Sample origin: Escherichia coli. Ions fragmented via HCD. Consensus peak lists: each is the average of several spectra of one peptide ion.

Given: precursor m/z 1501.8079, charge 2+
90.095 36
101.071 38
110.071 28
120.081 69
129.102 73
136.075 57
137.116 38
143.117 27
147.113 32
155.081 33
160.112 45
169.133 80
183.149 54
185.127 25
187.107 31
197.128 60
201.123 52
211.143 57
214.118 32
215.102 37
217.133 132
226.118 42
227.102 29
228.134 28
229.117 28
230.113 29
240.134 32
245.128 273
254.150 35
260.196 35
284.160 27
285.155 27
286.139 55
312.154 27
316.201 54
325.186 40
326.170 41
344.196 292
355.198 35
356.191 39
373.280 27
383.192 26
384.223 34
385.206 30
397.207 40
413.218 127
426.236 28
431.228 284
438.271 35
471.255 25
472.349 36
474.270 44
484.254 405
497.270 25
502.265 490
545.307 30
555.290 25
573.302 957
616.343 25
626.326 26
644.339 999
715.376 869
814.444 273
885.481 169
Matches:
* FGVSA[+42.0470]AAAVAVAAGPVEAAEEKTEFDVILK (0.60)
* DVATPEVADIRNVVAGDPSPDGQGRLLIK (0.10)
* anything else (0.30)
Another sequence also explains some of the peaks.
Annotation, taking the likeliest candidate: 120.081 (Imm-F), 129.102 (y1-H2O), 147.113 (y1), 260.196 (y2), 373.280 (y3), 472.349 (y4)